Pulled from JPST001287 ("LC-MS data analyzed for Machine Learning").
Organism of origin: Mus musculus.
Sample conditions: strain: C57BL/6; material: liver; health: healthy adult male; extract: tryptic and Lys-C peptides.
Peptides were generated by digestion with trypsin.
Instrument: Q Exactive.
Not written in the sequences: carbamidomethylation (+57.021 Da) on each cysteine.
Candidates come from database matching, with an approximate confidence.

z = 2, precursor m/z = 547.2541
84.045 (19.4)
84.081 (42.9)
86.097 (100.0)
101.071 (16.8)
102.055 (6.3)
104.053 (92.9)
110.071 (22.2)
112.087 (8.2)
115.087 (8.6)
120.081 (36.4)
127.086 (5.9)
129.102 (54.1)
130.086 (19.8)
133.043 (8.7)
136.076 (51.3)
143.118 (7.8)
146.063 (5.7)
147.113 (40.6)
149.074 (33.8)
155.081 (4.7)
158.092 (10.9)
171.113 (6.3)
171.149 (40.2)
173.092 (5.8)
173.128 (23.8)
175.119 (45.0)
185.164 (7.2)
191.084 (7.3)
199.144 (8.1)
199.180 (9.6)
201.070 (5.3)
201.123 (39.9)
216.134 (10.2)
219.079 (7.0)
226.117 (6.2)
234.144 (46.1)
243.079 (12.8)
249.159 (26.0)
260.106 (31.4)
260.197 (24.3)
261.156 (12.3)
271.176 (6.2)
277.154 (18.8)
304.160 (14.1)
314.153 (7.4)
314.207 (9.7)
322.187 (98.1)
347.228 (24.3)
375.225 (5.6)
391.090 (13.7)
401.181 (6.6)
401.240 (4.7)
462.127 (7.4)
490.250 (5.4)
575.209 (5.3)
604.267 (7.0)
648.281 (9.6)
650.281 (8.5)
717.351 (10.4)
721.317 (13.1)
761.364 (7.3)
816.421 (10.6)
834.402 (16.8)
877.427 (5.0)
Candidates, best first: {"MQLACDDLK": "very strong"}
Mass error: -0.7 ppm; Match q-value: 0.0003; Protein match: Tetratricopeptide repeat protein 39C (Ttc39c, Q8VE09); Residues: 80-88; Organism: Mus musculus; Neutral mass: 1092.494 Da; Stretches of unproven order: M1-Q2
Annotated peaks: Imm-L/I = 86.097, Imm-M = 104.053, y1-H2O = 129.102, Imm-K-NH3 = 84.081, y1 = 147.113, b2 = 260.106, y2 = 260.197, y1-NH3 = 130.086, Imm-Q-NH3 = 84.045, Imm-Q = 101.071, y7 = 834.402, int CDD = 391.090, y6 = 721.317, b2-NH3 = 243.079, Imm-C(cam) = 133.043, y5 = 650.281, int ACDD = 462.127, y3 = 375.225, y4 = 490.250